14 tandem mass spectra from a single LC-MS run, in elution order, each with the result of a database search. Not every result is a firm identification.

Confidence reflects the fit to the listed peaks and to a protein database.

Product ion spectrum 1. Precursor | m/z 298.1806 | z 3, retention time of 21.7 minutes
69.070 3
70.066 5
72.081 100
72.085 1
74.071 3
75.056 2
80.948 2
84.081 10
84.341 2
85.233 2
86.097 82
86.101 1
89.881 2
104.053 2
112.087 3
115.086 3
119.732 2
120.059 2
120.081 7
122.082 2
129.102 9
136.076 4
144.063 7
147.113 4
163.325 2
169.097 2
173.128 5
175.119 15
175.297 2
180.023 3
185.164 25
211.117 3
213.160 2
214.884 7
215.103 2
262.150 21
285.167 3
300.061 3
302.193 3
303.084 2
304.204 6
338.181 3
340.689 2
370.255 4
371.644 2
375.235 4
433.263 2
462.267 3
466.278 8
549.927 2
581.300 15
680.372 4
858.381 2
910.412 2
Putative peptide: VIVDKYR - 0.98
Mods: none
Precursor error: +2.4 ppm
Neutral mass: 891.520 Da
Order taken from the database: V1-I2
Annotated peaks: 72.081 is imm. V, 86.097 is imm. L/I, 185.164 is a2, 581.300 is y4, 175.119 is y1, 84.081 is imm. K-NH3, 466.278 is y3, 680.372 is y5, 136.076 is imm. Y, 112.087 is imm. R-NH3, 338.181 is y2, 340.689 is y5^2, 213.160 is b2, 215.103 is internal VD

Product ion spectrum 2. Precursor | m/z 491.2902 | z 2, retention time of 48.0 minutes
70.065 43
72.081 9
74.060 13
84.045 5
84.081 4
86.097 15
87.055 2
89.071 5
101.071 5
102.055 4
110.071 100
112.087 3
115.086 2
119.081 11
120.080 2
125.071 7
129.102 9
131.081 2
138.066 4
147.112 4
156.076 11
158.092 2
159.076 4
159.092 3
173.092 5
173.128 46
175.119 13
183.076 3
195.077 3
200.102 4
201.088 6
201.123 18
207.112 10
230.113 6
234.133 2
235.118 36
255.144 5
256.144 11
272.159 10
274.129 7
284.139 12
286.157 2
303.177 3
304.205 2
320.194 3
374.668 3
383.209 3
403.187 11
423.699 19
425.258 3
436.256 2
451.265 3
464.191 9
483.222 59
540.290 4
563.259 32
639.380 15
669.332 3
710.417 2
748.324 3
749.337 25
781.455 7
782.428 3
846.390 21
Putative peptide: TVAAPPVAAGK - 0.90
Mods: none
Precursor error: +0.4 ppm
Neutral mass: 980.566 Da
Order taken from the database: T1-V2, P5-G10
Annotated peaks: 173.128 is a2, 70.065 is imm. P, 201.123 is b2, 639.380 is y7, 74.060 is a1, 272.159 is b3, 72.081 is imm. V, 129.102 is y1-H2O, 781.455 is y9, 84.081 is imm. K-NH3, 200.102 is internal AAG, 147.112 is y1, 320.194 is y7^2, 436.256 is internal PPVAA, 710.417 is y8
Likely co-fragmented peptide: HPWVC(cm)QR, charge 2, m/z 492.23; its peaks: 175.119 is y1, 235.118 is b2, 303.177 is y2, 464.191 is y3, 563.259 is y4, 749.337 is y5, 846.390 is y6

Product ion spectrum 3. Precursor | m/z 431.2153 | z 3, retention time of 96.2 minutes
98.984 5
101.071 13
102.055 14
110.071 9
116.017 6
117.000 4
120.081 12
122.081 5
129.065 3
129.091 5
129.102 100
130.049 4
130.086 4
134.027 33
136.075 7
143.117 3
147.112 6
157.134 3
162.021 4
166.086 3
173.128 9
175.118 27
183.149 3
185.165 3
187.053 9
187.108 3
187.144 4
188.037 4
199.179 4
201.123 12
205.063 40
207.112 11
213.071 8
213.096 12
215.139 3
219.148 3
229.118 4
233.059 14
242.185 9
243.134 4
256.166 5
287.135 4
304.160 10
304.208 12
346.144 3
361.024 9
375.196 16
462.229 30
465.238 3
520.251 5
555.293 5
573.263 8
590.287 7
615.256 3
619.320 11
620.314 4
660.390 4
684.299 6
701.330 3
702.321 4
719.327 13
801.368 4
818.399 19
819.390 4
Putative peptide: C(cm)AIKVEQSAER - 0.99
Mods: carboxymethylation on C1
Precursor error: +0.2 ppm
Neutral mass: 1290.624 Da
Order taken from the database: C1-A2
Annotated peaks: 205.063 is a2, 134.027 is a1, 462.229 is y4, 175.118 is y1, 818.399 is y7, 375.196 is y3, 233.059 is b2, 102.055 is imm. E, 719.327 is y6, 101.071 is imm. Q, 304.160 is y2, 573.263 is y5-NH3, 590.287 is y5, 555.293 is b5-H2O, 287.135 is y2-NH3, 801.368 is y7-NH3, 346.144 is b3, 465.238 is y8-NH3^2

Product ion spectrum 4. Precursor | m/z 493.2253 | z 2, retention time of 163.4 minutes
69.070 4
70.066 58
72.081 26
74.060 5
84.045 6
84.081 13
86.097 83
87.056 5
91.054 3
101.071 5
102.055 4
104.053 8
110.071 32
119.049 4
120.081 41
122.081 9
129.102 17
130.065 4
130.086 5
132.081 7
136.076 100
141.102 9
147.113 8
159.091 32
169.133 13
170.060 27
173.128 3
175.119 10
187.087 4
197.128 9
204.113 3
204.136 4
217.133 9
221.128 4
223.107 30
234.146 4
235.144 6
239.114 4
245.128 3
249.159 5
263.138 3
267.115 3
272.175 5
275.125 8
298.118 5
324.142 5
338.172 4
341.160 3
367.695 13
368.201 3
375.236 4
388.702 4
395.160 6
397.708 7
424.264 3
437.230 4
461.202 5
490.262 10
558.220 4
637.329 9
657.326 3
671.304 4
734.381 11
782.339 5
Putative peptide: WQIYC(cm)SK - 0.99
Mods: carboxymethylation on C5
Precursor error: -1.5 ppm
Neutral mass: 984.436 Da
Order taken from the database: W1-Q2
Annotated peaks: 136.076 is imm. Y, 86.097 is imm. L/I, 159.091 is imm. W, 129.102 is y1-H2O, 84.081 is imm. K-NH3, 147.113 is y1, 84.045 is imm. Q-NH3, 395.160 is y3, 782.339 is y6-NH3, 130.086 is y1-NH3, 101.071 is imm. Q, 298.118 is b2-NH3, 234.146 is y2, 558.220 is y4, 671.304 is y5

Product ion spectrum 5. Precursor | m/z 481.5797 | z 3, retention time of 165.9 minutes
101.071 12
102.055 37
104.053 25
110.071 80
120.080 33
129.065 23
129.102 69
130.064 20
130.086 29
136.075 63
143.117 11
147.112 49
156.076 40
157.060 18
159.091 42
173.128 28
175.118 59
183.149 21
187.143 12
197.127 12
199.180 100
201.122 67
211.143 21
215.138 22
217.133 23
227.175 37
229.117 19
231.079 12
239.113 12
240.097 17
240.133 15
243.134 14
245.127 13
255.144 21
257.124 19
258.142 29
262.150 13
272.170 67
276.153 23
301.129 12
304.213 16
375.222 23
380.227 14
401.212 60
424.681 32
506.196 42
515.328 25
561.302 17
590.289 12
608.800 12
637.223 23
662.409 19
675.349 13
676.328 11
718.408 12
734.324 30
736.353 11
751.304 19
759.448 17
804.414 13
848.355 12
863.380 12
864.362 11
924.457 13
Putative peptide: LLYEGTHLDPER - 0.90
Mods: none
Precursor error: -2.0 ppm
Neutral mass: 1441.717 Da
Order taken from the database: Y3-E4, G5-D9, P10-E11
Annotated peaks: 199.180 is a2, 110.071 is imm. H, 136.075 is imm. Y, 401.212 is y3, 175.118 is y1, 227.175 is b2, 102.055 is imm. E, 924.457 is y8

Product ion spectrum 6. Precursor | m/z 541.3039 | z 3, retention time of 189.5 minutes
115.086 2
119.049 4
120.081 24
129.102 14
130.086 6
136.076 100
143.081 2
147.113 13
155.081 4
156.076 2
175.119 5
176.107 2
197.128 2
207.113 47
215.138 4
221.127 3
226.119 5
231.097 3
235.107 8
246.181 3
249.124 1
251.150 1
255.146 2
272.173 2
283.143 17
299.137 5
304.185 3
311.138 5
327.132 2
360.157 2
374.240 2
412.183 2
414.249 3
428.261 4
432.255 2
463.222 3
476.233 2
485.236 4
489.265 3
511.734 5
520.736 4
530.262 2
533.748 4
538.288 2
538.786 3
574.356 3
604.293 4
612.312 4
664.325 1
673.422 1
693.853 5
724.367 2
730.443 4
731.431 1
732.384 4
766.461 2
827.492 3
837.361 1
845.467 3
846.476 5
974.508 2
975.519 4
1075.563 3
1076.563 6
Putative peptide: LPGQEGAAAPGVGAVSLK - 0.90
Mods: none
Precursor error: +3.9 ppm
Neutral mass: 1620.890 Da
Order taken from the database: L1-A8, G13-L17
Annotated peaks: 129.102 is y1-H2O, 147.113 is y1, 130.086 is y1-NH3, 730.443 is y8, 215.138 is y4-NH3^2, 414.249 is y9^2, 574.356 is y6, 827.492 is y9, 724.367 is b8, 673.422 is y7

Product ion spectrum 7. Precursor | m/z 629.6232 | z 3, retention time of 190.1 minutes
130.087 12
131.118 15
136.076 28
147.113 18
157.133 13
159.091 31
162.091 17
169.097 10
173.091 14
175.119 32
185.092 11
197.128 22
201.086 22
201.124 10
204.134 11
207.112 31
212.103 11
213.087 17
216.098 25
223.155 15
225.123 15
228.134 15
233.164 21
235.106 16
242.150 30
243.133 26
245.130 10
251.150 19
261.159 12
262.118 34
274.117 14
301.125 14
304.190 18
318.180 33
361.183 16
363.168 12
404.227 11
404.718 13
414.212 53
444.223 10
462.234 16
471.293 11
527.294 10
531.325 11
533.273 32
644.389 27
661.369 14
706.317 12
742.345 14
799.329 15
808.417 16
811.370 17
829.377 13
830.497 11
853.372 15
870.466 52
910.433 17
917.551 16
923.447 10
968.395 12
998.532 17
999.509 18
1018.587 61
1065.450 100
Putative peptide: FSGAVFNVPDTC(cm)DNSKK - 0.90
Mods: carboxymethylation on C12
Precursor error: -2.0 ppm
Neutral mass: 1885.848 Da
Order taken from the database: F1-S2, G3-A4, F6-V8, T11-K16
Annotated peaks: 1065.450 is y9, 318.180 is internal AVF, 207.112 is a2, 216.098 is internal SGA, 147.113 is y1, 462.234 is b5, 235.106 is b2, 853.372 is y7, 228.134 is internal GAV, 274.117 is b3-H2O, 130.087 is y1-NH3, 363.168 is b4, 706.317 is b7-NH3, 968.395 is y8, 444.223 is b5-H2O

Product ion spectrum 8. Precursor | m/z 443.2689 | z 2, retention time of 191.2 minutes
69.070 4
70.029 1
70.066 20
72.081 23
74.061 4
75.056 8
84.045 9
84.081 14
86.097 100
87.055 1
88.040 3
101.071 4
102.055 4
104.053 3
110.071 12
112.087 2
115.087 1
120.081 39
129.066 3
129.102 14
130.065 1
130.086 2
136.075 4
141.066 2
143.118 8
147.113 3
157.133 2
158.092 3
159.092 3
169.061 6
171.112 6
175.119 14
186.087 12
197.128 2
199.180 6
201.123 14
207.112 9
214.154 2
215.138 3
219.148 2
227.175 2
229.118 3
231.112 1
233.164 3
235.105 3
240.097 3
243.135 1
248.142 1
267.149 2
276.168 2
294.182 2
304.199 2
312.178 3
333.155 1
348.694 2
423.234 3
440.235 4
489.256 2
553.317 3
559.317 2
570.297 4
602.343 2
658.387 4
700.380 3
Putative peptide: VALIQWR - 0.90
Mods: none
Precursor error: +0.0 ppm
Neutral mass: 884.523 Da
Order taken from the database: V1-A2, Q5-W6
Annotated peaks: 86.097 is imm. L/I, 72.081 is imm. V, 175.119 is y1, 84.045 is imm. Q-NH3, 143.118 is a2, 171.112 is b2, 101.071 is imm. Q, 159.092 is imm. W, 158.092 is y1-NH3, 489.256 is y3, 602.343 is y4, 112.087 is imm. R-NH3

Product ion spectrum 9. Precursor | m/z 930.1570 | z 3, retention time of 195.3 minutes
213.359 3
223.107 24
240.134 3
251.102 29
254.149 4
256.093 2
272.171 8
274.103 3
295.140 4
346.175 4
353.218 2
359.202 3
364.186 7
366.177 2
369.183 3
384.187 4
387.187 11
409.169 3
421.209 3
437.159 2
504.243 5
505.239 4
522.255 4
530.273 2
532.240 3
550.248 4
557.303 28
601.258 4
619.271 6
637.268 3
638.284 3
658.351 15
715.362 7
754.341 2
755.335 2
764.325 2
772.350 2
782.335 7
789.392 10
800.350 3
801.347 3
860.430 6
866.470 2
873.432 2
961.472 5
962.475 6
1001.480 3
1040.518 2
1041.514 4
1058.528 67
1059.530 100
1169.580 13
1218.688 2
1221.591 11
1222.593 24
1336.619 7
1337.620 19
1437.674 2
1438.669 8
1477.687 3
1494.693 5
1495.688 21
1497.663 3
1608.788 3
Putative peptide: LASVPAGGAVAISAAPGSAAPAAGSAPAAAEEK - 0.60
Neutral mass: 2787.449 Da
Annotated peaks: 1059.530 is y25-H2O^2, 1222.593 is y14-H2O, 1169.580 is y13, 387.187 is y3-H2O, 1438.669 is y17-NH3, 715.362 is y7, 254.149 is b3-H2O, 384.187 is internal PGSAA, 1001.480 is y11, 240.134 is internal AAP, 1437.674 is y17-H2O, 353.218 is b4-H2O, 1218.688 is b15-H2O, 873.432 is y9

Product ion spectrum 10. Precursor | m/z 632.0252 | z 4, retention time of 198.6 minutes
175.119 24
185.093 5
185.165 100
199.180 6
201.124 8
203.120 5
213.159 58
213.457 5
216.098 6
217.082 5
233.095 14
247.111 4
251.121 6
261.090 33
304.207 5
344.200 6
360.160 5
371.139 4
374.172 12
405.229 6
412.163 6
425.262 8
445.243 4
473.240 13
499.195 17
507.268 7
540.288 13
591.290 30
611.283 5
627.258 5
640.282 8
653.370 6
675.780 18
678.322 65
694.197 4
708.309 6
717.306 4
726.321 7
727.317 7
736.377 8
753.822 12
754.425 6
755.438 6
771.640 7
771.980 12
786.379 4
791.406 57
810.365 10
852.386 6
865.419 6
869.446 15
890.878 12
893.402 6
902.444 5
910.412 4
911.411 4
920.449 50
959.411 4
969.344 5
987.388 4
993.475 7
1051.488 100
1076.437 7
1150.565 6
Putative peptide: LVYC(cm)AHC(cm)LGVPGARPC(cm)PDYC(cm)R - 0.99
Mods: carboxymethylation on C4, carboxymethylation on C7, carboxymethylation on C16 and carboxymethylation on C20
Precursor error: +2.9 ppm
Neutral mass: 2524.072 Da
Order taken from the database: L1-V2, Y3-A5, G12-R14, P15-D18, Y19-C20
Annotated peaks: 185.165 is a2, 213.159 is b2, 175.119 is y1, 675.780 is y11^2, 499.195 is y3, 890.878 is y15^2, 771.980 is y19^3 iso1, 753.822 is y13^2, 810.365 is y14^2, 640.282 is internal PGARPC(cm), 1076.437 is b9, 727.317 is b6-H2O, 771.640 is y19^3, 412.163 is internal HC(cm)L, 627.258 is y10^2, 969.344 is y7, 959.411 is y16^2
Likely co-fragmented peptide: LVMELSGEMVR, charge 2, m/z 632.33; its peaks: 344.200 is b3, 405.229 is y3, 473.240 is b4, 591.290 is y5, 678.322 is y6, 791.406 is y7, 920.449 is y8, 1051.488 is y9

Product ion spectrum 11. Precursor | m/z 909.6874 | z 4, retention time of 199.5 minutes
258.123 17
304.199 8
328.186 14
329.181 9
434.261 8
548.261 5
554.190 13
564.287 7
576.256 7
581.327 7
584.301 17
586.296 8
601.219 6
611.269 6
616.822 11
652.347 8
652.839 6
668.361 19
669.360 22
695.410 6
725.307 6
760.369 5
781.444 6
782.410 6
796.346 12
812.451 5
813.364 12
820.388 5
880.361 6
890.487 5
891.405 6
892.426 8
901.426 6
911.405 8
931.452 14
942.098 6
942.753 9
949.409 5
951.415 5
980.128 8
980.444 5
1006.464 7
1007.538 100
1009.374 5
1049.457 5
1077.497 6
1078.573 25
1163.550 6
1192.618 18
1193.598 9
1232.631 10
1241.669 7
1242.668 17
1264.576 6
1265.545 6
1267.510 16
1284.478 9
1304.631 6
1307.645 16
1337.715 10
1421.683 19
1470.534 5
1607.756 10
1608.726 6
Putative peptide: AWTQVLLGQAEDKAEVDM(ox)DTDAPQASHKPGGEPK - 0.90
Mods: oxidation on M18
Precursor error: -0.1 ppm
Neutral mass: 3634.720 Da
Order taken from the database: A1-W2, T3-V5, G8-D17, M18-D19, T20-D21, P23-Q24, A25-K28, P29-K34
Annotated peaks: 1007.538 is y10, 258.123 is b2, 584.301 is y6, 616.822 is y12^2, 1232.631 is y12, 329.181 is internal TQV, 652.347 is y13^2, 586.296 is b5, 891.405 is y17^2, 942.098 is y27^3, 760.369 is y15^2

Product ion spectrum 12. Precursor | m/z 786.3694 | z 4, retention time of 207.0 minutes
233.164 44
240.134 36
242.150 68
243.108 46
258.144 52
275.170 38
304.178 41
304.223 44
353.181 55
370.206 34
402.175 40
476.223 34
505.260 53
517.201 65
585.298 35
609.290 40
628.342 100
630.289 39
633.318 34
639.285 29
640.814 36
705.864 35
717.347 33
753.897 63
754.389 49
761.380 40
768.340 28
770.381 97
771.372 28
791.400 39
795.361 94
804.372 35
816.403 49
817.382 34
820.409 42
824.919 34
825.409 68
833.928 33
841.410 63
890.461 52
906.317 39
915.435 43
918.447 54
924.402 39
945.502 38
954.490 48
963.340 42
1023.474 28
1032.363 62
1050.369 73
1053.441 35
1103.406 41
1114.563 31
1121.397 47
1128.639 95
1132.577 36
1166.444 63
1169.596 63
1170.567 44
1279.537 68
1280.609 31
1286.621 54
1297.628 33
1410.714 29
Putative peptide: TYHDLC(cm)DGSANQLQQLQSQLAHQTEQK - 0.99
Mods: carboxymethylation on C6
Precursor error: +2.0 ppm
Neutral mass: 3141.448 Da
Order taken from the database: T1-H3, C6-D7, N11-Q12, S18-Q19, T24-E25, Q26-K27
Annotated peaks: 770.381 is y6, 1050.369 is b9, 242.150 is internal QL, 825.409 is y14-NH3^2, 517.201 is b4, 841.410 is y7, 1169.596 is y10, 1032.363 is b9-H2O, 505.260 is y4, 258.144 is y2-NH3, 890.461 is y15^2, 954.490 is y8, 1121.397 is b10, 243.108 is internal NQ, 963.340 is b8, 1103.406 is b10-H2O, 402.175 is b3, 761.380 is y13-NH3^2, 630.289 is b5, 906.317 is b7, 275.170 is y2, 945.502 is y16-H2O^2, 640.814 is y11-NH3^2, 705.864 is y12^2, 585.298 is y10^2, 633.318 is y5, 824.919 is y14-H2O^2, 370.206 is internal QLQ, 833.928 is y14^2, 1297.628 is y11, 1280.609 is y11-NH3, 1410.714 is y12

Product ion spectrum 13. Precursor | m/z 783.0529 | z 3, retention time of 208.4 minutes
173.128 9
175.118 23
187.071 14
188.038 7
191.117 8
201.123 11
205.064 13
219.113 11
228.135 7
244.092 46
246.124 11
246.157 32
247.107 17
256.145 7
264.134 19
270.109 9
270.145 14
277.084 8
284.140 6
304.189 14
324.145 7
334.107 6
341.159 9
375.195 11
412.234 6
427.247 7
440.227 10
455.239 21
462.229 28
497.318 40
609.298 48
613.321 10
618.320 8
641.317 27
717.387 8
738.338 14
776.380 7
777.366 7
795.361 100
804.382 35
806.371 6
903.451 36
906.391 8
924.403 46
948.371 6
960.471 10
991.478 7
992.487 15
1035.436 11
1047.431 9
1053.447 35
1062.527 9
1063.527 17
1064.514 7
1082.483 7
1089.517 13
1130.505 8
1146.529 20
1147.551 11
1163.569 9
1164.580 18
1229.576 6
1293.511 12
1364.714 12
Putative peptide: DQIGVSGGVASFVC(cm)QATGDPKPR - 0.60
Neutral mass: 2346.137 Da
Annotated peaks: 244.092 is b2, 497.318 is y4, 175.118 is y1, 1130.505 is y10, 777.366 is precursor-NH3^3, 1229.576 is y11
Likely co-fragmented peptide: AFVHWYVGEGM(ox)EEGEFSEAR, charge 3, m/z 782.68; its peaks: 219.113 is b2, 246.157 is y2, 375.195 is y3, 455.239 is b4, 462.229 is y4, 609.298 is y5, 641.317 is b5, 738.338 is y6, 795.361 is y7, 804.382 is b6, 903.451 is b7, 924.403 is y8, 960.471 is b8, 1053.447 is y9, 1089.517 is b9, 1146.529 is b10

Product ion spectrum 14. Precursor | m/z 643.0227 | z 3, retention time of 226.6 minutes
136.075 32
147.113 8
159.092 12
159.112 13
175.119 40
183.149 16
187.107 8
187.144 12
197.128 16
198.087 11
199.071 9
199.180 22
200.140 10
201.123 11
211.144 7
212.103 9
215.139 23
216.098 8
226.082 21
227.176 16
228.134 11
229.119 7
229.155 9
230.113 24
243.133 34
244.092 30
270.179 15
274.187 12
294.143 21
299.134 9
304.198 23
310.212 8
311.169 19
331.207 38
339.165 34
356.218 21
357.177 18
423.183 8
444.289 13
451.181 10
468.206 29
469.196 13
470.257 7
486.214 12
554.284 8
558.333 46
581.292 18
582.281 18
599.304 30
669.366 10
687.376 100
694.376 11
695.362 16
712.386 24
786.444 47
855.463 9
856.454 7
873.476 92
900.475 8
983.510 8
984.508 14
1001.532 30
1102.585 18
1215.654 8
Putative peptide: ENLELILTQSVENLGVR - 0.99
Mods: none
Precursor error: +2.1 ppm
Neutral mass: 1926.046 Da
Order taken from the database: E1-N2
Annotated peaks: 687.376 is y6, 873.476 is y8, 786.444 is y7, 558.333 is y5, 175.119 is y1, 331.207 is y3, 243.133 is internal LE, 339.165 is b3-H2O, 599.304 is b5, 244.092 is b2, 1001.532 is y9, 468.206 is b4-H2O, 230.113 is internal TQ, 712.386 is b6, 215.139 is internal LT, 199.180 is internal LI-CO, 356.218 is internal LEL, 226.082 is b2-H2O, 1102.585 is y10, 582.281 is b5-NH3, 357.177 is b3, 581.292 is b5-H2O, 227.176 is internal LI, 695.362 is b6-NH3, 197.128 is internal LT-H2O, 270.179 is internal LGV, 984.508 is y9-NH3, 444.289 is y4, 469.196 is b4-NH3, 159.112 is internal SV-CO, 486.214 is b4, 274.187 is y2, 187.144 is internal LT-CO, 228.134 is internal NL, 694.376 is b6-H2O, 201.123 is internal VE-CO, 200.140 is internal NL-CO, 669.366 is y6-H2O, 855.463 is y8-H2O, 212.103 is internal TQ-H2O, 216.098 is a2, 1215.654 is y11, 187.107 is internal SV, 470.257 is internal NLEL, 229.119 is internal VE, 856.454 is y8-NH3

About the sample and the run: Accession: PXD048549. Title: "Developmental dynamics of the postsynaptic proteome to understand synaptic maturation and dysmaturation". Species in the dataset: Callithrix jacchus and Mus musculus. The study tracks how the protein composition of the postsynaptic density changes during brain development in mice (2 to 12 weeks) and common marmosets (0 to 24 months) using label-free proteomics of purified postsynaptic density fractions. This dataset holds a single marmoset brain run, so it supports no within-dataset comparison. The sample: health: normal; time: adult; extract: postsynaptic density fraction. The digesting enzyme was trypsin. Fragmentation by HCD; spectra measured on Q Exactive HF-X.